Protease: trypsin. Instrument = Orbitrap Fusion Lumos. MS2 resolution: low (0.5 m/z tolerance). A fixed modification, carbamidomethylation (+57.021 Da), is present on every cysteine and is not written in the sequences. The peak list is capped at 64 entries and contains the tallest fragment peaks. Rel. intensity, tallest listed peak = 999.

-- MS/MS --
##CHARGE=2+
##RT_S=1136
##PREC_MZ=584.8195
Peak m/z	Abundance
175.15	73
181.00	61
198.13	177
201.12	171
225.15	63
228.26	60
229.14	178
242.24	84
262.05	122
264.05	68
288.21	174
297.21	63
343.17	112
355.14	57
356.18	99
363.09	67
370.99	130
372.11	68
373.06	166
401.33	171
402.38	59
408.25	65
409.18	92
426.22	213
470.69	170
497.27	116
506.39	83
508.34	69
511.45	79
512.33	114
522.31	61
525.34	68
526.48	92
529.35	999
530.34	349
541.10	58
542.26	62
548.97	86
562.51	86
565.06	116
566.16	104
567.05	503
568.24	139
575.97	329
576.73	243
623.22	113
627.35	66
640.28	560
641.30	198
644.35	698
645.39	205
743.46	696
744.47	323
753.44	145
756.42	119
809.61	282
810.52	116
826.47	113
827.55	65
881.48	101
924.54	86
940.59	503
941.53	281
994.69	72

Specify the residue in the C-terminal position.
That is arginine (R).

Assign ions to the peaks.
175.15 [y1], 288.21 [y2], 401.33 [y3], 640.28 [y6], 940.59 [y9], 229.14 [b2], 529.35 [b5], 881.48 [b9], 994.69 [b10], 201.12 [a2], 575.97 [prec-18(2+)], 402.38 [y3+i], 530.34 [b5+i], 641.30 [y6+i], 941.53 [y9+i]

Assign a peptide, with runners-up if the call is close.
VEQGDAAPLLR (95%)

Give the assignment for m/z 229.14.
The peak at m/z 229.14 comes from b2, that is, the first 2 residues (VE), charge 1+.

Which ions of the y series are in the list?
y1, y2, y3, y6 and y9.